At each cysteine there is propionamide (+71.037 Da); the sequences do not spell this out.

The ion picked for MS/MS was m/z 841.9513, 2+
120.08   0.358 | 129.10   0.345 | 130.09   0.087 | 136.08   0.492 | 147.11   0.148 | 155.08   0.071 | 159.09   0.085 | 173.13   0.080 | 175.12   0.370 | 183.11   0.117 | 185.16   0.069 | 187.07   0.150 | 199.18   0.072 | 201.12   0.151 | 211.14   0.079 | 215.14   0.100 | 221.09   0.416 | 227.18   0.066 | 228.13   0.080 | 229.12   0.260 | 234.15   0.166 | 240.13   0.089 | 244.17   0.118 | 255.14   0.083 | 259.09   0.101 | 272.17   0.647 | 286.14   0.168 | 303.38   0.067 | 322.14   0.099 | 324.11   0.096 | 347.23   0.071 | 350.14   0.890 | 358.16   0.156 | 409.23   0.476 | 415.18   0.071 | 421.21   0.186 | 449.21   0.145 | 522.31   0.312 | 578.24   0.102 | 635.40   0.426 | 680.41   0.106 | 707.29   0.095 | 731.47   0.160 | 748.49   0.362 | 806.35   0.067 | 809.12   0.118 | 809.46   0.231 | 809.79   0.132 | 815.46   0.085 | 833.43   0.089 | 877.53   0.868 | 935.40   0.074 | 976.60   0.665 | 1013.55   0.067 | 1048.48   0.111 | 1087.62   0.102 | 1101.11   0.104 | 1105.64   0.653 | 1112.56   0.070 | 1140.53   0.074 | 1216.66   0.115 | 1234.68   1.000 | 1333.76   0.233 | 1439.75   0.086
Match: YGEVEEVEILLHPR (prob. 0.90)
Modified residues: none
Formula: C76H119N19O24
Theoretical neutral mass: 1681.8675 Da
Error: +12.2 ppm
Share of listed intensity explained: 74%
Backbone bonds with an ion: 12 of 13
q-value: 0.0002
Protein: Histone-lysine N-methyltransferase SETD1A (SETD1A, O15047)
Neutral mass: 1681.888 Da
Residues the ladder does not order: Y1-G2
Peaks accounted for: 136.08 [imm(Y)], 175.12 [y1], 187.07 [internal GE], 199.18 [internal IL-CO], 201.12 [internal EV-CO], 221.09 [b2], 227.18 [internal IL], 229.12 [internal EV], 255.14 [y2-NH3], 259.09 [internal EE], 272.17 [y2], 286.14 [internal GEV], 322.14 [a3], 350.14 [b3], 358.16 [internal EVE], 409.23 [y3], 415.18 [internal GEVE], 421.21 [a4], 449.21 [b4], 522.31 [y4], 578.24 [b5], 635.40 [y5], 707.29 [b6], 748.49 [y6], 806.35 [b7], 833.43 [prec-NH3²⁺], 877.53 [y7], 935.40 [b8], 976.60 [y8], 1048.48 [b9], 1087.62 [y9-H2O], 1105.64 [y9], 1234.68 [y10], 1333.76 [y11]

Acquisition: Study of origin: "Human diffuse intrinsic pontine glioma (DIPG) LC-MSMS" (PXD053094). Sample source (organism): Homo sapiens. The sample: material: anti-Flag immunoprecipitate from whole-cell lysate; extract: Flag affinity pull-down, SDS-PAGE gel bands. For digestion, trypsin was used. Mass spectrometer Q Exactive HF, fragmentation HCD.